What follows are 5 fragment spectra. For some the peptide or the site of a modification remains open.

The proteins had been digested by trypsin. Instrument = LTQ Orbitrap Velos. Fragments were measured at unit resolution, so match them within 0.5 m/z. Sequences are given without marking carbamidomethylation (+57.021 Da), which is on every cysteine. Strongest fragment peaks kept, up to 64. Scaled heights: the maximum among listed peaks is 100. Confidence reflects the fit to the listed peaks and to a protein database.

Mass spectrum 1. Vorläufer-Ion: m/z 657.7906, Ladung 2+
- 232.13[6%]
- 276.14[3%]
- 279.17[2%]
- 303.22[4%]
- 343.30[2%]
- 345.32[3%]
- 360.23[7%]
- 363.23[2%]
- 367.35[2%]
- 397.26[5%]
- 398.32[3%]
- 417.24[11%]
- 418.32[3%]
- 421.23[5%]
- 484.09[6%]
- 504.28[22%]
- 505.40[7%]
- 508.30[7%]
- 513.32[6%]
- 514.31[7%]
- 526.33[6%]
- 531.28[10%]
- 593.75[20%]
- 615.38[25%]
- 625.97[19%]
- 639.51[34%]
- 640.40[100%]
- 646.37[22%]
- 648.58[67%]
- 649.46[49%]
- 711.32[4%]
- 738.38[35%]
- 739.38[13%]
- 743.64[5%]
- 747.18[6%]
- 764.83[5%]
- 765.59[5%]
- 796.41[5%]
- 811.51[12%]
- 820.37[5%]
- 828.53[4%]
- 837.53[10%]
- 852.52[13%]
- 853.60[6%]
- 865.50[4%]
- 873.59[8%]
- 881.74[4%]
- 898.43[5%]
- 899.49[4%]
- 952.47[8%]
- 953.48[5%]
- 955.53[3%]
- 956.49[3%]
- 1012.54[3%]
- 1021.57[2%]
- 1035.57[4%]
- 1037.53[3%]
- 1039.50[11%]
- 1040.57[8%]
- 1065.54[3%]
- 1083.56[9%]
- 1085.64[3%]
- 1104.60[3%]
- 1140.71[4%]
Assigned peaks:
232.13: y2 +GR
303.22: y3 +A
360.23: y4 +G
417.24: y5 +G
504.28: y6 +S
738.38: y8 +SM[+15.9949]
837.53: y9 +V
952.47: y10 +S[+27.9949]
1039.50: y11 +S
593.75: y12 2+ +F
276.14: b3 +GAF
363.23: b4 +S
811.51: b8
898.43: b9 +S
955.53: b10 +G
1012.54: b11 +G
1083.56: b12 +A
343.30: y4-NH3
820.37: y9-NH3
1021.57: y11-H2O
345.32: b4-H2O
646.37: b7-H2O
1065.54: b12-H2O
648.58: precursor-H2O 2+
418.32: y5 13C
505.40: y6 13C
739.38: y8 13C
953.48: y10 13C
1040.57: y11 13C
Suggested sequence: GAFSS[+27.9949]VSM[+15.9949]SGGAGR, 75% or GAFSSVS[+27.9949]M[+15.9949]SGGAGR, 15%
Observed mass: 1313.567 Da

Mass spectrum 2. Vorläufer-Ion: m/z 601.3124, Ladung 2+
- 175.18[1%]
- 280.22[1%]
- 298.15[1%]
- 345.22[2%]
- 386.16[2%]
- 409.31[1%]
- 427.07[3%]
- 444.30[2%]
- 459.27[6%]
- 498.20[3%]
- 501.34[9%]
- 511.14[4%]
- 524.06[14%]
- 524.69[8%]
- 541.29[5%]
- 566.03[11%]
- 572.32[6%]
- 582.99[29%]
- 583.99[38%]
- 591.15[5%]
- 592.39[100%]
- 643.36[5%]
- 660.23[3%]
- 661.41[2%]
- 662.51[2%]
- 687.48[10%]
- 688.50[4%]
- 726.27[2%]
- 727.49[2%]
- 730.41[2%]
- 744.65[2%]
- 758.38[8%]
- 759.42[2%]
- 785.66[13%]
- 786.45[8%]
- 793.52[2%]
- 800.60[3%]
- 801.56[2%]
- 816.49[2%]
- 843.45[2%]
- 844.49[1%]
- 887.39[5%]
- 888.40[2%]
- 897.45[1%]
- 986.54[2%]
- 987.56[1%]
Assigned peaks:
345.22: y3 +AVR
687.48: y6 +NS[+27.9949]L
501.34: y9 2+ +ANE
386.16: b4
498.20: b5-NH3
726.27: b7-H2O
592.39: precursor-H2O 2+
688.50: y6 13C
Suggested sequence: ISANENS[+27.9949]LAVR, 70%
Observed mass: 1200.610 Da

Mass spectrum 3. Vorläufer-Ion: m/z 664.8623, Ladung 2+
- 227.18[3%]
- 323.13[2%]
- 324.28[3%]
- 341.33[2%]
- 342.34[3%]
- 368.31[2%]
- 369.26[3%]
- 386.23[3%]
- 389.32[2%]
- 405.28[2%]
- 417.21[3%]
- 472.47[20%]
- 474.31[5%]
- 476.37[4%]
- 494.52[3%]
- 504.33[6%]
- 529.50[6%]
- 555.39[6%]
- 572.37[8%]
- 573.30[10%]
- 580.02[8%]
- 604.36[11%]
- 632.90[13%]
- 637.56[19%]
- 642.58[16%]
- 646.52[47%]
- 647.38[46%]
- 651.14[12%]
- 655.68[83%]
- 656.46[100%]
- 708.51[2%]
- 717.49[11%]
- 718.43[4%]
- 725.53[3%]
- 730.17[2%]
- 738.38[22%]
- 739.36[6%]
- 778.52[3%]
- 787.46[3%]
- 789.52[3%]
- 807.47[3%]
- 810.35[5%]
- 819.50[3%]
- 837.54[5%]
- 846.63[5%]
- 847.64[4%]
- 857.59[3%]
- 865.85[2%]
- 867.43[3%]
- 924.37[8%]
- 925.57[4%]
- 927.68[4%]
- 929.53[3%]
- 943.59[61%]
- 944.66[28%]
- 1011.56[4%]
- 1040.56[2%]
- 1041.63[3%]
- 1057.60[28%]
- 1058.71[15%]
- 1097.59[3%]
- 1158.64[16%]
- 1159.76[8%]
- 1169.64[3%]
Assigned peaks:
389.32: y3 +TLR
476.37: y4 +S
604.36: y5 +Q
717.49: y6 +I
846.63: y7 +E
943.59: y8 +P
472.47: y8 2+
1057.60: y9 +N
1158.64: y10 +T
386.23: b3 +[+42.0106]-KTN
725.53: b6 +PEI
1041.63: b9 +QST
1040.56: y9-NH3
368.31: b3-H2O
369.26: b3-NH3
655.68: precursor-H2O 2+
718.43: y6 13C
944.66: y8 13C
1058.71: y9 13C
1159.76: y10 13C
Suggested sequence: [+42.0106]-KTNPEIQSTLR, 90%
Error: +0.4 ppm
Observed mass: 1327.710 Da

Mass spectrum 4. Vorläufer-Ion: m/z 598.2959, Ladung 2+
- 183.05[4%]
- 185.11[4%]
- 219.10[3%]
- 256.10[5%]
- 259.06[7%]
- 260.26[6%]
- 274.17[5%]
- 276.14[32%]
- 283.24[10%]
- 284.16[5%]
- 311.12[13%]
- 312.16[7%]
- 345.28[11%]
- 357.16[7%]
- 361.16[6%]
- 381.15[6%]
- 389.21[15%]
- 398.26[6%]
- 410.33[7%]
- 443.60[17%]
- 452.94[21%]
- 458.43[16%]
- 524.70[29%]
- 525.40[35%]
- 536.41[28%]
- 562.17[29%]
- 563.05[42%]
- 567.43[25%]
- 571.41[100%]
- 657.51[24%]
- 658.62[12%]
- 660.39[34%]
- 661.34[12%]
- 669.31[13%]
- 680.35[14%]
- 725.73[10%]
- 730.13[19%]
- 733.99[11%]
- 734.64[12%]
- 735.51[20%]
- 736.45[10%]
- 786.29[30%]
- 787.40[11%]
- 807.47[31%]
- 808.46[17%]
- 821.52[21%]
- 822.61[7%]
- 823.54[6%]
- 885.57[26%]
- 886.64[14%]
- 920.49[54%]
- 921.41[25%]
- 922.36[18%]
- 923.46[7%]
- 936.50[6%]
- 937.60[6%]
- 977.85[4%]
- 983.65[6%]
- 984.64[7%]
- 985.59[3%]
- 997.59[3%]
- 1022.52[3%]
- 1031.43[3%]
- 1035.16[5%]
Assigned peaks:
276.14: y2 +EK
389.21: y3 +L
536.41: y4 +F
256.10: b2 +[+26.0157]-QT
660.39: b6
807.47: b7 +F
920.49: b8 +L
357.16: a3
661.34: b6 13C
808.46: b7 13C
921.41: b8 13C
Suggested sequence: [+26.0157]-QTESTSFLEK, 65%
Observed mass: 1194.577 Da

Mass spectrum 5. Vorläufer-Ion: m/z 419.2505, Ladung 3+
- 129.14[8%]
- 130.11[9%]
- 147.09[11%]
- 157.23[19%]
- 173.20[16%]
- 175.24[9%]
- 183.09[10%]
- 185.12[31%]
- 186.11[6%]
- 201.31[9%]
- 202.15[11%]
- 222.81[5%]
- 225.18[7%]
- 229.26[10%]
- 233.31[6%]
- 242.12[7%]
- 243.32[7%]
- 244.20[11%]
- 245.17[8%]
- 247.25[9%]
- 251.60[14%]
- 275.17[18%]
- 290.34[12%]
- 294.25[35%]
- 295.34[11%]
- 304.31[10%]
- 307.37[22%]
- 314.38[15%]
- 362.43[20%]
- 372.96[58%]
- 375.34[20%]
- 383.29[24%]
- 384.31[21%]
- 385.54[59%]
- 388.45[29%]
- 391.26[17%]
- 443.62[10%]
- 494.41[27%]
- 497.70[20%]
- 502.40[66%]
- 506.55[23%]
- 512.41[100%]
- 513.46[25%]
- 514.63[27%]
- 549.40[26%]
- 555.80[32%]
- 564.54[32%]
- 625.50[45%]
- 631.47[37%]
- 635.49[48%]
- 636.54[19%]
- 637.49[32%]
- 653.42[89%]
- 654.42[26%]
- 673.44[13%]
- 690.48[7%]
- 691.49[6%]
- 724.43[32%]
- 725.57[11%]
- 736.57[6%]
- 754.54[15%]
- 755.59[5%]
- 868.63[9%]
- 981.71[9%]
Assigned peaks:
147.09: y1 +K
275.17: y2 +K
388.45: y3 +I
502.40: y4 +N
631.47: y5 +E
372.96: y6 2+ +I
383.29: b3 +[+42.0106]-LRA
512.41: b4 +E
625.50: b5 +I
754.54: b6 +E
868.63: b7 +N
981.71: b8 +I
555.80: b9 2+ +K
129.14: y1-H2O
307.37: y5-H2O 2+
294.25: b2-H2O
494.41: b4-H2O
304.31: b5-H2O 2+
736.57: b6-H2O
513.46: b4 13C
755.59: b6 13C
Suggested sequence: [+42.0106]-LRAEIENIKK, 85%
Error: +0.1 ppm
Observed mass: 1254.730 Da